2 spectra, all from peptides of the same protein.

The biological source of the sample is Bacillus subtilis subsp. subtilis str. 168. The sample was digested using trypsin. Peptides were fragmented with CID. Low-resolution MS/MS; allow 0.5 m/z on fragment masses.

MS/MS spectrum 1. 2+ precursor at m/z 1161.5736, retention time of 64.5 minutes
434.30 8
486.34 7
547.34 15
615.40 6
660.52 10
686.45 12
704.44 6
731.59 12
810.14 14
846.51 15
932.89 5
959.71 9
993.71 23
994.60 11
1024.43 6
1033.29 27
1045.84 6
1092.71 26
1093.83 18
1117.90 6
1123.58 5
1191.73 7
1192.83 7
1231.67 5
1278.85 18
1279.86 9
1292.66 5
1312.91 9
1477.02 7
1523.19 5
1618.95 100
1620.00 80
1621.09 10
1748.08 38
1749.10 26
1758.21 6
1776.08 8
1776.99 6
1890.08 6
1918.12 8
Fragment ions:
y3	434.30
y4	547.34
y5	660.52
b7-H2O	686.45
y6	731.59
y14++	810.14
y7	846.51
y17++	959.71
y8	993.71
y8 iso1	994.60
y18++	1033.29
y9	1092.71
y9 iso1	1093.83
y10	1191.73
y11	1278.85
y11 iso1	1279.86
b13-NH3	1312.91
b14	1477.02
y14	1618.95
y14 iso1	1620.00
y15	1748.08
y15 iso1	1749.10
b17	1776.08
b17 iso1	1776.99
y17	1918.12
ID: ASVFGIEPNESVVFDAILMQR, 99%

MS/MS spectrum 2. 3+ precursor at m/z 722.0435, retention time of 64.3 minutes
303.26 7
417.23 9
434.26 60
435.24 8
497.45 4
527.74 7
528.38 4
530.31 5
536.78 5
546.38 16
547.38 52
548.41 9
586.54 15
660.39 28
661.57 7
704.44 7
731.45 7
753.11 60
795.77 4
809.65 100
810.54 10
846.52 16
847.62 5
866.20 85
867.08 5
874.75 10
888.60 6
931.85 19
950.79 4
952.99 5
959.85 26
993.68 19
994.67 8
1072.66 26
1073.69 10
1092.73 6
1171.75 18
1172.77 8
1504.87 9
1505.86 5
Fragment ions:
y2	303.26
b4 or y3-NH3	417.23
y3	434.26
y3 iso1	435.24
y8++	497.45
b10-H2O++	527.74
y4-NH3	530.31
b10++	536.78
b5	546.38
y4	547.38
y4 iso1	548.41
b11++	586.54
y5	660.39
y5 iso1	661.57
y12++	704.44
y6	731.45
b14++	753.11
b15++	809.65
y7	846.52
y7 iso1	847.62
b16++	866.20
y15++	874.75
b17++	931.85
y17-H2O++	950.79
y17++	959.85
y8	993.68
y8 iso1	994.67
b10	1072.66
b10 iso1	1073.69
y9	1092.73
b11	1171.75
b11 iso1	1172.77
b14	1504.87
b14 iso1	1505.86
ID: VFGIEPNESVVFDAILMQR, 99%

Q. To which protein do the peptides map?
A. Large ribosomal subunit protein uL4 (rplD, P42921).

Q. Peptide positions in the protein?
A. ASVFGIEPNESVVFDAILMQR (21-41), VFGIEPNESVVFDAILMQR (23-41).

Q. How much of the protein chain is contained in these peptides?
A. Coverage = 21/207 residues = 10%.